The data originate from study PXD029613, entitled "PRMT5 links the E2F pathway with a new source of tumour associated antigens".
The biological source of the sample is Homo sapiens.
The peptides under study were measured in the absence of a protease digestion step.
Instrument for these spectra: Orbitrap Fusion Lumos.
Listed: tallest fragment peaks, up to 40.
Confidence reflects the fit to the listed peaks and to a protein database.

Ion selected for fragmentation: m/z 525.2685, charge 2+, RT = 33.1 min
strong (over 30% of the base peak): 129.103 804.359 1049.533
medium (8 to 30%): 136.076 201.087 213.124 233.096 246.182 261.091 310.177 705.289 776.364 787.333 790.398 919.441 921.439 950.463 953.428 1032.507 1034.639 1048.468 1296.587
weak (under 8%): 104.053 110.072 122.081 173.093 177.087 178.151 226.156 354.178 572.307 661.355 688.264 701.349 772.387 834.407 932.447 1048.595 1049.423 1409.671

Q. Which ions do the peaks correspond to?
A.
246.182	y2
834.407	y7
921.439	y8
705.289	b6
804.359	b7
932.447	b8
688.264	b6-17
787.333	b7-17
776.364	a7
1049.533	p
104.053	Imm-M

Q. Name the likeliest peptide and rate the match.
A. {"KSDEMNVKV": "99%"}

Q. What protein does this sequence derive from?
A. Myosin light polypeptide 6 (MYL6, P60660), residues 56 to 64.

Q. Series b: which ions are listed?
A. b6, b7 and b8.

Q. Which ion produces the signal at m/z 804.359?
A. Ion: b7. m/z: 804.359. Corresponds to the first 7 residues (KSDEMNV), charge 1+.